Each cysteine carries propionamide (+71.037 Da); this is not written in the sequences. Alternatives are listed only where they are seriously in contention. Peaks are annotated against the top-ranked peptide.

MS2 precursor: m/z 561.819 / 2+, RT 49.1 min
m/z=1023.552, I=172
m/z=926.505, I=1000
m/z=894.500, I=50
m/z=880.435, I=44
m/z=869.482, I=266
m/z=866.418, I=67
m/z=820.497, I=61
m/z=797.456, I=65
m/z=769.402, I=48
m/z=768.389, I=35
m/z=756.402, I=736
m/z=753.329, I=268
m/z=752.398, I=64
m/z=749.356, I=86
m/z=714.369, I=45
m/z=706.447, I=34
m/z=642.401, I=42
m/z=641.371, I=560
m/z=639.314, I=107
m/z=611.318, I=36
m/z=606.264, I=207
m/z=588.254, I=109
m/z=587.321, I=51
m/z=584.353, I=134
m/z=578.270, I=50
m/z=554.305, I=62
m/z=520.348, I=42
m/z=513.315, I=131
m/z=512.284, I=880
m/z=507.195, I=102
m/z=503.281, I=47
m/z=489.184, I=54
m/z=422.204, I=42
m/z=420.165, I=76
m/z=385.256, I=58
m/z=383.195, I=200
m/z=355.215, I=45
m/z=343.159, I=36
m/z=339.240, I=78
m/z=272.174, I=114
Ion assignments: y2 = 272.174 | internal-GLDG = 343.159 | internal-PGLD = 383.195 | y3 = 385.256 | y10-H2O 2+ = 503.281 | y10 2+ = 512.284 | y4 = 513.315 | y5 = 584.353 | y6 = 641.371 | y7 = 756.402 | y8 = 869.482 | y9 = 926.505 | y10 = 1023.552
Ranked matches:
1. VPGLDGAQIPR (very strong, 99%)
Molecular formula: C49H83N15O15 | Theoretical neutral mass: 1121.6193 Da | Share of listed intensity explained: 69% | Backbone bonds with an ion: 9 of 10 | Taxon: Homo sapiens | Peptide ends: one end was not made by the enzyme | Residues the ladder does not order: P10-R11

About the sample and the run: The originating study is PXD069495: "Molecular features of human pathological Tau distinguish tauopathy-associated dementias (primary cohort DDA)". This one is from Homo sapiens. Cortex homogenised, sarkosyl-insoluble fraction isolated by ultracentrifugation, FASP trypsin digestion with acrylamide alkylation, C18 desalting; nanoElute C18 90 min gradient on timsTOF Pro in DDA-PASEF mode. Conditions of this sample: material: cerebral cortex; clinical group: Alzheimer disease; extract: sarkosyl-insoluble fraction. The protease here was trypsin. Spectra from timsTOF Pro.